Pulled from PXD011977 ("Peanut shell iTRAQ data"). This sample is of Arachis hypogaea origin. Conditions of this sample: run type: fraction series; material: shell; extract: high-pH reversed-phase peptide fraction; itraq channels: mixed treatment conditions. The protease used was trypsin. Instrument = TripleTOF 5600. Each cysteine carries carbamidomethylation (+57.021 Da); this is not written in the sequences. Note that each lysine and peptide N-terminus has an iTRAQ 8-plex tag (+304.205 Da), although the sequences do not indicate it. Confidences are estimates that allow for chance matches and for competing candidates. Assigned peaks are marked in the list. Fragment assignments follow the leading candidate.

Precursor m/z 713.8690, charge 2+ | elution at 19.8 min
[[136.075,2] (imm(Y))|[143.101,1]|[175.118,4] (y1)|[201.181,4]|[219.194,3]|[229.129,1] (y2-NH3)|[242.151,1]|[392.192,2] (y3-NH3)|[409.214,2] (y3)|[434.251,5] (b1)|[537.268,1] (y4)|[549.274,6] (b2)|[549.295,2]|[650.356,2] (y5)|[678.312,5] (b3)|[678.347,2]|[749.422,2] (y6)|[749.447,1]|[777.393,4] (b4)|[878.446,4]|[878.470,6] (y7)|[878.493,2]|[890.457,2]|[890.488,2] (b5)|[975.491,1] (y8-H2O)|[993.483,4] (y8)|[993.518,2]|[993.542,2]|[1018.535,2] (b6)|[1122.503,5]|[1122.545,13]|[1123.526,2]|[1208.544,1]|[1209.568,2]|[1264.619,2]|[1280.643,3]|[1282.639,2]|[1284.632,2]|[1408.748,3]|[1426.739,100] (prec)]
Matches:
1. EDEVLQYAR | 99%
Modified residues: only the fixed ones | Chemical formula: C55[13C]7H99N16[15N]O21 | Calculated monoisotopic mass: 1425.7407 Da | Precursor error: -12.1 ppm | Bond coverage: 7 of 8 | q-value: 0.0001 | Protein: ATP citrate synthase (Ahy_A05g025243, A0A445D8E6) | Location: 319-327 | Taxon: Arachis hypogaea | Measured neutral mass: 1425.723 Da